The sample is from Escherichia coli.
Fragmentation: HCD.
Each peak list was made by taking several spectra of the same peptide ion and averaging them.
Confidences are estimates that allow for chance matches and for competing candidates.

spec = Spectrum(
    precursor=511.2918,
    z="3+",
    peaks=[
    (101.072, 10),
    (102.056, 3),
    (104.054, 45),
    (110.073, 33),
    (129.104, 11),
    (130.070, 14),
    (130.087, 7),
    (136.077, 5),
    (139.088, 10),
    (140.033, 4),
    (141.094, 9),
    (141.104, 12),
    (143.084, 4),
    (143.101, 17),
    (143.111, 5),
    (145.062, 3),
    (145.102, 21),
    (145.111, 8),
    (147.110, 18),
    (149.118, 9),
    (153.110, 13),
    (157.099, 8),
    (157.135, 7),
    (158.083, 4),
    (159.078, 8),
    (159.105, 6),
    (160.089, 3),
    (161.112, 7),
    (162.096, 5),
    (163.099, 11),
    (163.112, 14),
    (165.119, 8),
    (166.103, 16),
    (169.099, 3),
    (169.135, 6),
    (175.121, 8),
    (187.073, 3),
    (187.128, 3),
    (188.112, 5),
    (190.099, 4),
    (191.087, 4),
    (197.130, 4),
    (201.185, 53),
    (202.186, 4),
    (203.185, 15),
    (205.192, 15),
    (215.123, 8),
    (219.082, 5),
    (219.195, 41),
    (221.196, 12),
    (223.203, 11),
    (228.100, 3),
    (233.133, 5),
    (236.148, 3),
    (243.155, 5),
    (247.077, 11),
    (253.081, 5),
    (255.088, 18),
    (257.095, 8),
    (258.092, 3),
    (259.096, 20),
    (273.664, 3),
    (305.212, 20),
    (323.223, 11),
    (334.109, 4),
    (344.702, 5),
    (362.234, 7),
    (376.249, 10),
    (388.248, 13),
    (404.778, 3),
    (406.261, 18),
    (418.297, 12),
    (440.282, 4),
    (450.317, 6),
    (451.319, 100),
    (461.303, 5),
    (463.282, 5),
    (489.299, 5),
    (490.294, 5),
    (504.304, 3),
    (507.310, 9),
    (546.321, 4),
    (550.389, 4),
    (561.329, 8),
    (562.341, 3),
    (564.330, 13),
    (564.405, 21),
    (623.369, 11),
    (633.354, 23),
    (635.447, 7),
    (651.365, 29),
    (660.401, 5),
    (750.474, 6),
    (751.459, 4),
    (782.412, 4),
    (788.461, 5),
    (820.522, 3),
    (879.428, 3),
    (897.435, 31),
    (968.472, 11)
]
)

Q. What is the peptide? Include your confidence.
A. (+304.21)-TTGSMDALK(+304.21) (secure)

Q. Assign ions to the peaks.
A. {"y1": 451.319, "M immonium": 104.054, "b6": 897.435, "b4": 651.365, "b4-H2O": 633.354, "y2": 564.405, "intact tag": 305.212, "b1": 406.261, "b3": 564.330, "a4": 623.369, "b7": 968.472, "b2": 507.310, "y3": 635.447, "y4": 750.474, "b2-H2O": 489.299, "internal SMD": 334.109, "b5": 782.412, "b3-H2O": 546.321, "b6-H2O": 879.428}

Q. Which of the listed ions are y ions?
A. y1, y2, y3 and y4.

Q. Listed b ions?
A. b1, b2, b3, b4, b5, b6 and b7.